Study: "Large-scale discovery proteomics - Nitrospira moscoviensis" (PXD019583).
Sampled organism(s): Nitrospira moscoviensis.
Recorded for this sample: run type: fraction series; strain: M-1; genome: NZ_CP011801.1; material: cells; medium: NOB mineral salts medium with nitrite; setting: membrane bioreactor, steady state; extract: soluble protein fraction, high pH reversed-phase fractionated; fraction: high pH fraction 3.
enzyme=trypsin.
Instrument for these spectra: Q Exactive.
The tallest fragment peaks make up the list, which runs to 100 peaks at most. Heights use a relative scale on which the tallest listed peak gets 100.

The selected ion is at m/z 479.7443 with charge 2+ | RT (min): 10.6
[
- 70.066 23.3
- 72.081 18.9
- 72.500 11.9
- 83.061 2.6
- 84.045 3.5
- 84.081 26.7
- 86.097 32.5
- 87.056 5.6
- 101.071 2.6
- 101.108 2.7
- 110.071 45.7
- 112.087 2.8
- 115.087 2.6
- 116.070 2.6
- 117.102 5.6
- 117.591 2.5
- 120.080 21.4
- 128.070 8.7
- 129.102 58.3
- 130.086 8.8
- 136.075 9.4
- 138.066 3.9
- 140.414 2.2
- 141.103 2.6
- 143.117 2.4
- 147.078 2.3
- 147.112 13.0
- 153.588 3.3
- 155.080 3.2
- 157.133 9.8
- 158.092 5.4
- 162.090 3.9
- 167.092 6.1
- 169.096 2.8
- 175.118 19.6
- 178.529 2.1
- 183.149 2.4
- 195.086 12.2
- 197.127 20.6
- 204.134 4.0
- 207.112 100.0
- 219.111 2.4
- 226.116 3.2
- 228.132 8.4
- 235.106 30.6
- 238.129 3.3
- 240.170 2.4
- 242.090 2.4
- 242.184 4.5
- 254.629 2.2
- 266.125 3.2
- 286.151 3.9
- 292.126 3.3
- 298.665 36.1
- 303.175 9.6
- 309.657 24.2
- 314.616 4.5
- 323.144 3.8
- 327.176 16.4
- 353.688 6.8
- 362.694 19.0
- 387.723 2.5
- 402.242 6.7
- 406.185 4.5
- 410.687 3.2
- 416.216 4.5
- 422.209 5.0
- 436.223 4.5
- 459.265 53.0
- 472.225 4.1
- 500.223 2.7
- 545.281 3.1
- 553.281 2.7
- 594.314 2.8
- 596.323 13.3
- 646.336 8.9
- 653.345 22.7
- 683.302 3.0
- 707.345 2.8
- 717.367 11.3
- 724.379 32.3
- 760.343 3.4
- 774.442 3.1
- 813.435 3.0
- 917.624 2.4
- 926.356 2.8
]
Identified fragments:
- 175.118: y1 +R
- 303.175: y3 +GA
- 402.242: y4 +V
- 459.265: y5 +G
- 596.323: y6 +H
- 298.665: y6++
- 653.345: y7 +G
- 327.176: y7++
- 724.379: y8 +A
- 362.694: y8++
- 436.223: y9++ +F
- 235.106: b2 +SF
- 500.223: b5 +AGH
- 158.092: y1-NH3
- 286.151: y3-NH3
- 207.112: a2
- 472.225: a5
- 167.092: int. GH-CO
- 195.086: int. GH
- 219.111: int. FA
- 228.132: int. VGA
- 266.125: int. AGH
- 323.144: int. AGHG
- 72.081: Imm-V
- 110.071: Imm-H
- 112.087: Imm-R-NH3
- 120.080: Imm-F
Possible sequences: {"SFAGHGVGAR": "99%"}
Modifications: none
Molecular formula: C41H63N15O12
Calculated mass: 957.4781 Da
Mass error: -4.2 ppm
Explained intensity: 55%
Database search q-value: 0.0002
Source protein: Putative HTH-type transcriptional regulator, rrf2 family (NITMOv2_0333, A0A0K2G719)
Protein's organism: Nitrospira moscoviensis